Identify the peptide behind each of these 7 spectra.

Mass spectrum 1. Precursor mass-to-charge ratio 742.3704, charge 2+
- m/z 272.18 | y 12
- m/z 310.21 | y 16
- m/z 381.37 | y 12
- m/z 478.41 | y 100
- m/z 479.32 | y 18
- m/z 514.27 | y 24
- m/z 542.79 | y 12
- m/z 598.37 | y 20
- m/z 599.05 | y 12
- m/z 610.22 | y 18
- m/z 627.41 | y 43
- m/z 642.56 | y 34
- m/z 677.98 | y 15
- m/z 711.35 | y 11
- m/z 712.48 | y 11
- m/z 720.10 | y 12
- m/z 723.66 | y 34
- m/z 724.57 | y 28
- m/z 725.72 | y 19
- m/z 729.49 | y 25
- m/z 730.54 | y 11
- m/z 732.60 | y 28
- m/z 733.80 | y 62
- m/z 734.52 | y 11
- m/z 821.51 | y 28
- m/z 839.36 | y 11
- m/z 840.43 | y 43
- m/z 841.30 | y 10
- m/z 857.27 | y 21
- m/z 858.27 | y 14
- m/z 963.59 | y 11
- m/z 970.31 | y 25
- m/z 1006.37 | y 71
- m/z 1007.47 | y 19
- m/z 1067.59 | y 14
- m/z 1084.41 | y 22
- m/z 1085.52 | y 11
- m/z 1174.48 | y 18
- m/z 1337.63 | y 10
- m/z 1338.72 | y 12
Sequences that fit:
- [Acetyl]-SAAQNIQNHPAYK - 99%
Theoretical neutral mass: 1482.7215 Da
Share of listed intensity explained: 72%
Backbone bonds with an ion: 11 of 12
Peak annotations: 310.21 [y2], 381.37 [y3], 478.41 [y4], 729.49 [y6], 857.27 [y7], 970.31 [y8], 1084.41 [y9], 542.79 [y9^2], 642.56 [y11^2], 677.98 [y12^2], 272.18 [b3], 514.27 [b5], 627.41 [b6], 1006.37 [b9], 1174.48 [b11], 1337.63 [b12], 840.43 [y7-NH3], 1067.59 [y9-NH3], 610.22 [b6-NH3], 733.80 [p-H2O^2], 479.32 [y4 13C], 730.54 [y6 13C], 841.30 [y7-NH3 13C], 858.27 [y7 13C], 1007.47 [b9 13C]

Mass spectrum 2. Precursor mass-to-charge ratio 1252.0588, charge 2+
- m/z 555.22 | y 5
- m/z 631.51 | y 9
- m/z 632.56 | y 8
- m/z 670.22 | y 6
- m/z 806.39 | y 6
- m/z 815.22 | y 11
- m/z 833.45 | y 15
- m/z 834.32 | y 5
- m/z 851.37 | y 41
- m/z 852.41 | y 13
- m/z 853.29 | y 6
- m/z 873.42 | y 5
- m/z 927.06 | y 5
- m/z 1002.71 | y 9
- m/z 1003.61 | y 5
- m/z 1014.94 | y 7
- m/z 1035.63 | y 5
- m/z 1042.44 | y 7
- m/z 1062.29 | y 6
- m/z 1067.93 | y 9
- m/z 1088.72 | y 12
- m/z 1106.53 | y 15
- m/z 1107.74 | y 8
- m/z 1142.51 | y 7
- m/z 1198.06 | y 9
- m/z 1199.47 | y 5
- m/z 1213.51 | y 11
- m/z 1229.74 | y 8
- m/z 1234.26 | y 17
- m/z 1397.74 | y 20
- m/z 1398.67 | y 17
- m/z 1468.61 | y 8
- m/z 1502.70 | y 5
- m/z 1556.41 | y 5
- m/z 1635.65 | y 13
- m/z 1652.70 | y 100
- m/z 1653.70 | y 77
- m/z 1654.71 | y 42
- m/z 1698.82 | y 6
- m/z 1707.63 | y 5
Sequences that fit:
- YGPTGPYDPSAPSPNPNEAGSDANK - 90%
Theoretical neutral mass: 2502.0935 Da
Share of listed intensity explained: 65%
Backbone bonds with an ion: 5 of 24
Peak annotations: 1002.71 [y10], 1213.51 [y12], 1397.74 [y14], 1468.61 [y15], 1652.70 [y17], 851.37 [b8], 1035.63 [b10], 1106.53 [b11], 1635.65 [y17-NH3], 555.22 [b6-H2O], 833.45 [b8-H2O], 1088.72 [b11-H2O], 834.32 [b8-H2O 13C], 852.41 [b8 13C], 1003.61 [y10 13C], 1398.67 [y14 13C], 1653.70 [y17 13C]

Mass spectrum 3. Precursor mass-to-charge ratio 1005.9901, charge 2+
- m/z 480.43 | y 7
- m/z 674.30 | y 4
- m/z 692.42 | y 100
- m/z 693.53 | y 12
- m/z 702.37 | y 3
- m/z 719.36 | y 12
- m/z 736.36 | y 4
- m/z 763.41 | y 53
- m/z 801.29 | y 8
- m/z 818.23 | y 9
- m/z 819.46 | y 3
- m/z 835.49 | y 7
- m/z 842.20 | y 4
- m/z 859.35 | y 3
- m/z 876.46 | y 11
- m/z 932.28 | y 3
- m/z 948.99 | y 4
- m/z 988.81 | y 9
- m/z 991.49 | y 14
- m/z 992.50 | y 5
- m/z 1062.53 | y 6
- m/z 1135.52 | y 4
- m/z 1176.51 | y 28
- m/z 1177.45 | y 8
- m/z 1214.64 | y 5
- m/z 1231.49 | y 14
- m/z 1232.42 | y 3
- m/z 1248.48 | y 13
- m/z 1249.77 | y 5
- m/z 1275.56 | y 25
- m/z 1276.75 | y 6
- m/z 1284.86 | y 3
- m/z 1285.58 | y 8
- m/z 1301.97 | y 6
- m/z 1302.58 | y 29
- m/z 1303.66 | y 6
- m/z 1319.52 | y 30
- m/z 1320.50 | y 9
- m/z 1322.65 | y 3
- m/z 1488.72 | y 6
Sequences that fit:
- NFNFNVVNADLAPDGFTR - 99%
Theoretical neutral mass: 2009.9595 Da
Share of listed intensity explained: 88%
Backbone bonds with an ion: 10 of 17
Peak annotations: 480.43 [y4], 692.42 [y6], 763.41 [y7], 876.46 [y8], 991.49 [y9], 1062.53 [y10], 1176.51 [y11], 1275.56 [y12], 1488.72 [y14], 948.99 [y17^2], 736.36 [b6], 835.49 [b7], 1135.52 [b10], 1248.48 [b11], 1319.52 [b12], 674.30 [y6-H2O], 859.35 [y8-NH3], 719.36 [b6-NH3], 932.28 [b8-NH3], 1231.49 [b11-NH3], 1302.58 [b12-NH3], 818.23 [b7-NH3 or y15^2], 693.53 [y6 13C], 1177.45 [y11 13C], 1232.42 [b11-NH3 13C], 1276.75 [y12 13C], 1303.66 [b12-NH3 13C], 1320.50 [b12 13C]

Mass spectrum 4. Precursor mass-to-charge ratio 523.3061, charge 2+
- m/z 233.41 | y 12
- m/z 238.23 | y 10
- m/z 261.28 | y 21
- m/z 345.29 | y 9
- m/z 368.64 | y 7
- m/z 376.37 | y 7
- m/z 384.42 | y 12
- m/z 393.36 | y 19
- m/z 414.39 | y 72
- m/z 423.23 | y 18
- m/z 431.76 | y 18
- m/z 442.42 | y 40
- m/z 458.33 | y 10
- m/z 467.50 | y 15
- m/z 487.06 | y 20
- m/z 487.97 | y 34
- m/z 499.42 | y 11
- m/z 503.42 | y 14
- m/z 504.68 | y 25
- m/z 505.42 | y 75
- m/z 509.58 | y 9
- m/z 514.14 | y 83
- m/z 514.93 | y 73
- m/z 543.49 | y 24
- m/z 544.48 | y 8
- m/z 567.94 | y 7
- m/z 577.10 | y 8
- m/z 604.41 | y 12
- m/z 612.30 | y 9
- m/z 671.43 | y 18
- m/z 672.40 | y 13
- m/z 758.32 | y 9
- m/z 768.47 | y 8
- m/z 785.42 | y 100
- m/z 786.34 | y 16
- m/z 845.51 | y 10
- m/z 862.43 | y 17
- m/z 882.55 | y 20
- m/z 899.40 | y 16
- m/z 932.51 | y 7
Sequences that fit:
- LFNQTPVVK - 99%
Theoretical neutral mass: 1044.5968 Da
Share of listed intensity explained: 47%
Backbone bonds with an ion: 7 of 8
Peak annotations: 345.29 [y3], 442.42 [y4], 543.49 [y5], 671.43 [y6], 785.42 [y7], 393.36 [y7^2], 932.51 [y8], 261.28 [b2], 503.42 [b4], 604.41 [b5], 899.40 [b8], 768.47 [y7-NH3], 882.55 [b8-NH3], 233.41 [a2], 514.14 [p-H2O^2], 544.48 [y5 13C], 786.34 [y7 13C]

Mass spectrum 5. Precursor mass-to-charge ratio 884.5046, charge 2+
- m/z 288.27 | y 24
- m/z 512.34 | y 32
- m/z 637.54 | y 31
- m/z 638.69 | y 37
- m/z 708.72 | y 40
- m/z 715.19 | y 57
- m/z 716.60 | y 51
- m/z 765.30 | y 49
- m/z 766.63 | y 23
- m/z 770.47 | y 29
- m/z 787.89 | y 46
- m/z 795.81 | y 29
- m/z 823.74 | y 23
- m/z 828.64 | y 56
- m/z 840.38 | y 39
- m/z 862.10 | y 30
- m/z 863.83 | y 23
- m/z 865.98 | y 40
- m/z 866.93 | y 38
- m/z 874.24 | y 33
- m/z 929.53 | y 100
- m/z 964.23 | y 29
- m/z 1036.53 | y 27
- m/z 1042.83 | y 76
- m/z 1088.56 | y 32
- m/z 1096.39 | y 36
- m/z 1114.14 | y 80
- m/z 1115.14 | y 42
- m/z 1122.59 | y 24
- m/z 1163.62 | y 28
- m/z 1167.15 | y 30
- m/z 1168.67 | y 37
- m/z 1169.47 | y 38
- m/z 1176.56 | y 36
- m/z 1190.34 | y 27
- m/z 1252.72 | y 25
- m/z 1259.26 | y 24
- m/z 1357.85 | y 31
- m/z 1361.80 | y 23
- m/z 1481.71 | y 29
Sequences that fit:
- ILNAGGEALTLDQLALR - 90%
Theoretical neutral mass: 1766.9890 Da
Share of listed intensity explained: 23%
Backbone bonds with an ion: 5 of 16
Peak annotations: 288.27 [y2], 828.64 [y7], 929.53 [y8], 1042.83 [y9], 1168.67 [b12], 637.54 [b7-H2O], 1036.53 [b11-NH3]

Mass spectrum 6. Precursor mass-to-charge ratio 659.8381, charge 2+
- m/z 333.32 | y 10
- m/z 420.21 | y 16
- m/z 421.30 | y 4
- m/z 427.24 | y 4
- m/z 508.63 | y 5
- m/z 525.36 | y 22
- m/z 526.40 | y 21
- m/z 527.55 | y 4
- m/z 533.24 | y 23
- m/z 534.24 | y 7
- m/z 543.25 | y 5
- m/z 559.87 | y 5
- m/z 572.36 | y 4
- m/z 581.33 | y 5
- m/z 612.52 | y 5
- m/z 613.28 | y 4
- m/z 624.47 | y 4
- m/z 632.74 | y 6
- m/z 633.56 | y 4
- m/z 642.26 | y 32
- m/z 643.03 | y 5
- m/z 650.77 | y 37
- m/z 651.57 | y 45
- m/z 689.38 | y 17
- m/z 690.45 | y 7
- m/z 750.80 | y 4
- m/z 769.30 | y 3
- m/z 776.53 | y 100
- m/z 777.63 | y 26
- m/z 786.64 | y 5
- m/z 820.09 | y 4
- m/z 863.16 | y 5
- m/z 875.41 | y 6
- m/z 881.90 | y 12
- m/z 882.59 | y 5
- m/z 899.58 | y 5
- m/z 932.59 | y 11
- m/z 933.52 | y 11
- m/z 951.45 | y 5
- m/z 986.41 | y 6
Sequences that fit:
- ASGGNGVSGVLSSAR - 99%
Theoretical neutral mass: 1317.6637 Da
Share of listed intensity explained: 62%
Backbone bonds with an ion: 8 of 14
Peak annotations: 333.32 [y3], 420.21 [y4], 533.24 [y5], 689.38 [y7], 776.53 [y8], 875.41 [y9], 932.59 [y10], 624.47 [y14^2], 543.25 [b7], 899.58 [b11], 986.41 [b12], 427.24 [b6-NH3], 525.36 [b7-H2O], 769.30 [b10-NH3], 650.77 [p-H2O^2], 421.30 [y4 13C], 534.24 [y5 13C], 690.45 [y7 13C], 777.63 [y8 13C]

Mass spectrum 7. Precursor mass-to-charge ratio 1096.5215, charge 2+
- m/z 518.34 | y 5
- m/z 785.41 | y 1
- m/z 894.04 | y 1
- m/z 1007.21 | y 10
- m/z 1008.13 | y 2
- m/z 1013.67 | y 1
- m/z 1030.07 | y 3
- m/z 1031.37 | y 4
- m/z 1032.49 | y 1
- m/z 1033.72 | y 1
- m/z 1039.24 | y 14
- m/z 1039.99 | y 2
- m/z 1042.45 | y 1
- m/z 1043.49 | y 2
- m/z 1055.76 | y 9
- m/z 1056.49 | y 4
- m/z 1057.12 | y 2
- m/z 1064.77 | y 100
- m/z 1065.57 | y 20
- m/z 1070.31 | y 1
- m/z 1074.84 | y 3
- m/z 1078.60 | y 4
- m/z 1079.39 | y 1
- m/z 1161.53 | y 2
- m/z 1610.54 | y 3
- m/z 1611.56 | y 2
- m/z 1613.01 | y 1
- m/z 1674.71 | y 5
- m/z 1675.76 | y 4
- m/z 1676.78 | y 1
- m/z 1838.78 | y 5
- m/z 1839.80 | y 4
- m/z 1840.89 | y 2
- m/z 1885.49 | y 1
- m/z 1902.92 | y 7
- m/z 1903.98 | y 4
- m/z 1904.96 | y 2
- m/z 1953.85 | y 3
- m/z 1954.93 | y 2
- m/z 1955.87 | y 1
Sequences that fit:
- DVTGVSPTTM[Oxidation]RPPFGDIDDR - 90%
Theoretical neutral mass: 2191.0215 Da
Share of listed intensity explained: 20%
Backbone bonds with an ion: 4 of 19
Peak annotations: 518.34 [y4], 1031.37 [y9], 1039.24 [y19^2], 1161.53 [b11], 1674.71 [b16], 1902.92 [b18], 1030.07 [y19-H2O^2], 1032.49 [y9 13C], 1675.76 [b16 13C], 1903.98 [b18 13C]

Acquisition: The sample under study is from Serendipita vermifera MAFF 305830. Proteolysis: trypsin. Expect fragment mass errors of up to 0.5 m/z.